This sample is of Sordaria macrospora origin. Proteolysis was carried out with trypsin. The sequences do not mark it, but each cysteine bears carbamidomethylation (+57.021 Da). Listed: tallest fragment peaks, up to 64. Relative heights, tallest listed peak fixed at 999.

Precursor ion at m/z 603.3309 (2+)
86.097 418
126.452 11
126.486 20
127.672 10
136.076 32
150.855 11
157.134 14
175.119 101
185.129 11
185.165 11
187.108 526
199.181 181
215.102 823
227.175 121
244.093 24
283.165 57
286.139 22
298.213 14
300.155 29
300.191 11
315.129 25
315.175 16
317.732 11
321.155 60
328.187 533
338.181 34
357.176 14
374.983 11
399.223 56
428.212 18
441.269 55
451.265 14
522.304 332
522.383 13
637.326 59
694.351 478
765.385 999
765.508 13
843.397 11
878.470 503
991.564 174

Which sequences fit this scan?
DVLLAGDAIYR
Probability correct: 0.99

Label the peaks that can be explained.
86.097  immonium L/I
136.076  immonium Y
157.134  internal LA-CO
175.119  y1
185.129  internal LA
187.108  a2
199.181  internal LL-CO
215.102  b2
227.175  internal LL
244.093  internal AGD
298.213  internal LLA
300.155  internal DAI
300.191  a3
315.129  internal AGDA
321.155  y2-NH3
328.187  b3
338.181  y2
357.176  internal LAGD
441.269  b4
451.265  y3
522.304  y4
637.326  y5
694.351  y6
765.385  y7
878.470  y8
991.564  y9

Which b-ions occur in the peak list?
b2, b3 and b4.

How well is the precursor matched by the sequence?
+1.7 ppm, based on a calculated m/z of 603.3299.

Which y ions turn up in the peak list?
y1, y2, y3, y4, y5, y6, y7, y8 and y9.